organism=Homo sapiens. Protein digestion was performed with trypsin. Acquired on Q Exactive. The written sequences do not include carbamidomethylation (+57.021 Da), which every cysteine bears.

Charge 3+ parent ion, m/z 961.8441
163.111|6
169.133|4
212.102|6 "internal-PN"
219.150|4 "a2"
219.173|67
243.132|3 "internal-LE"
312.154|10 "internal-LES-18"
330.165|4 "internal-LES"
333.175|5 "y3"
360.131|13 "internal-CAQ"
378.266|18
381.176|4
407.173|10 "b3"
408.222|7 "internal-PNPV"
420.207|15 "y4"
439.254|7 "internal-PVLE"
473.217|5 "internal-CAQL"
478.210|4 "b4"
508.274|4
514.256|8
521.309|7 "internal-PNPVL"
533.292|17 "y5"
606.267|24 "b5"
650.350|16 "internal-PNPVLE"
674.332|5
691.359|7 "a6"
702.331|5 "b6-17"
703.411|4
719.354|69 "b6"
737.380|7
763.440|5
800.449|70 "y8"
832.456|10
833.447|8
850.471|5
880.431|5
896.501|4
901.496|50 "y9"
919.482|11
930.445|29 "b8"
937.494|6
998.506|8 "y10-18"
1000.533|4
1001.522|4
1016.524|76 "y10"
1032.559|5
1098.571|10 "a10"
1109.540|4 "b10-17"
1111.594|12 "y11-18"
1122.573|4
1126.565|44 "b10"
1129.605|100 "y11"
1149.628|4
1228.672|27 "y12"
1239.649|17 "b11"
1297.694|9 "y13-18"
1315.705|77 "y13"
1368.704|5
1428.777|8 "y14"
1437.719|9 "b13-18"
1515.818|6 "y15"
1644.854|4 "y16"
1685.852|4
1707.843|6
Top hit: FVCAQLPNPVLESISVIDTPGILSGEK
ID confidence: 99%
Formula: C129H211N31O41S; Theoretical neutral mass: 2882.5099 Da; Share of listed intensity explained: 79%; Protein: EH domain-containing protein 3 (EHD3, Q9NZN3); Location: 136-162; Order taken from the database: F1-C3, P7-N8, P9-V10, P20-I22, G25-K27